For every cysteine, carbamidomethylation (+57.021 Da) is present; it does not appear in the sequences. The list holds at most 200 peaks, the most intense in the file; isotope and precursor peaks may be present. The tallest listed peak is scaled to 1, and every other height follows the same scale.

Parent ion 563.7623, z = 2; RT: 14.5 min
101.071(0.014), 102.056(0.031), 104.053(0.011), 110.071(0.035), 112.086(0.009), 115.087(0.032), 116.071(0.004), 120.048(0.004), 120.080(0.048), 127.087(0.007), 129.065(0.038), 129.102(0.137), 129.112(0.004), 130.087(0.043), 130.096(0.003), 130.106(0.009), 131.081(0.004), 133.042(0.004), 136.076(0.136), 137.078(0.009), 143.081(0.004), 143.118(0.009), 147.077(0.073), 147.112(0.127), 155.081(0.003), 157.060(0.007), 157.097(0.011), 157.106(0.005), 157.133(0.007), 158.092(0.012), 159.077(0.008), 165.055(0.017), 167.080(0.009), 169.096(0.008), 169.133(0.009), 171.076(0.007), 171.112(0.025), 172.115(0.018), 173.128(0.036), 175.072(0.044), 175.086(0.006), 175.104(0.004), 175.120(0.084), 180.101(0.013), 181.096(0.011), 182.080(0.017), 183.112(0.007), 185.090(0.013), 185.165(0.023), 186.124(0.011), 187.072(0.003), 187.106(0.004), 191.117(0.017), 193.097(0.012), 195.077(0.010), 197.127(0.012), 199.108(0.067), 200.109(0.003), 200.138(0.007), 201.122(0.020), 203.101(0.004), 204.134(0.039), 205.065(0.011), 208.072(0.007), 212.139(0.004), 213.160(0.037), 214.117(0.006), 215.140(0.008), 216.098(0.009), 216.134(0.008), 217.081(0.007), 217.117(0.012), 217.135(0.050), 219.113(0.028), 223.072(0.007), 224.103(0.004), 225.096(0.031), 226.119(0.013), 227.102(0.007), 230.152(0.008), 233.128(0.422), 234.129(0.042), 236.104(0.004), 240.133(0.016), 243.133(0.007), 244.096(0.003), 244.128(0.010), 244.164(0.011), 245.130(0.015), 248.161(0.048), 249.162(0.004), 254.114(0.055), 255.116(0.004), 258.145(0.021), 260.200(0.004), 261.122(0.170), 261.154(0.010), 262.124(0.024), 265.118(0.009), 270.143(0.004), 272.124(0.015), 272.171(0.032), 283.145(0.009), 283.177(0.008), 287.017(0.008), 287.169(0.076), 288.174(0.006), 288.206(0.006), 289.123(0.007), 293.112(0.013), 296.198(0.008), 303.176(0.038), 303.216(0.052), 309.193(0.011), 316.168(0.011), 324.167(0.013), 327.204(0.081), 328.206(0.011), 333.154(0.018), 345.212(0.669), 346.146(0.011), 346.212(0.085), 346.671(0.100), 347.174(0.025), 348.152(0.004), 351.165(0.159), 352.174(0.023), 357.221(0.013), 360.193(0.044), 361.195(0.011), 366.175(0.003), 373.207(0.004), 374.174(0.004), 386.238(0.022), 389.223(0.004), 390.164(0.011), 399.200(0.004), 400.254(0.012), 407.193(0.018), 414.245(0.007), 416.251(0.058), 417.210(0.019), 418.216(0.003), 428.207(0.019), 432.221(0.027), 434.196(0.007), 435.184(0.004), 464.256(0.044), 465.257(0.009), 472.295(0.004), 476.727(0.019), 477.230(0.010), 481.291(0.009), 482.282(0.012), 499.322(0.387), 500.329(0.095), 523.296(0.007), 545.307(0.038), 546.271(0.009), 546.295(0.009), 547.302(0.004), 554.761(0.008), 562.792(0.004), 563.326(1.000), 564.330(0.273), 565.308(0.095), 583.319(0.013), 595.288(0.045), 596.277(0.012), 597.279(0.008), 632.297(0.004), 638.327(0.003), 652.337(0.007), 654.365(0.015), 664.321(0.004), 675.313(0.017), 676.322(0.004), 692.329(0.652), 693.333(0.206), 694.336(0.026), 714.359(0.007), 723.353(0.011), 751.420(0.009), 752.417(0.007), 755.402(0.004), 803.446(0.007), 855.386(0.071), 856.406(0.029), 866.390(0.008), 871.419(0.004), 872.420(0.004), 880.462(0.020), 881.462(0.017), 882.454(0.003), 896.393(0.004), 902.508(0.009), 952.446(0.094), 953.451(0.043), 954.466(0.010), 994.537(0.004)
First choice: SSPYPYEGAR
Reliability: 0.99
Other possibilities: nothing close
Mods: none
Molecular formula: C50H71N13O17
Calculated monoisotopic mass: 1125.5091 Da
Precursor mass error: +0.9 ppm
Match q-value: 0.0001
From protein: Protein disulfide-isomerase 2-3 (PDIL2-3, O48773)
Protein positions: 246-255
Taxon: Arabidopsis thaliana
Measured neutral mass: 1125.510 Da
Order not shown by the fragments: G8-A9
Peak labels:
102.056 → immonium E
112.086 → immonium R-17
129.112 → immonium R
136.076 → immonium Y
137.078 → immonium Y isotope
147.077 → a2
157.060 → b2-18
157.106 → y1-18
158.092 → y1-17
175.072 → b2
175.120 → y1
244.128 → a3
254.114 → b3-18
255.116 → b3-18 isotope
272.124 → b3
303.176 → y3
346.671 → y6^2
347.174 → y6^2 isotope
348.152 → internal SPY
390.164 → internal PYE
407.193 → a4
428.207 → y7^2
432.221 → y4
435.184 → b4
476.727 → y8^2
477.230 → y8^2 isotope
554.761 → p-18^2
595.288 → y5
675.313 → y6-17
676.322 → y6-17 isotope
692.329 → y6
693.333 → y6 isotope
694.336 → y6 2nd isotope
855.386 → y7
952.446 → y8
953.451 → y8 isotope

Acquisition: The biological material was derived from Arabidopsis thaliana. The sample: strain: Col-0; material: seedling nuclei; time: 15-day-old seedlings; medium: MS medium with 1% sucrose; extract: nuclear protein extract. Protein digestion was performed with trypsin. Acquired on Q Exactive Plus.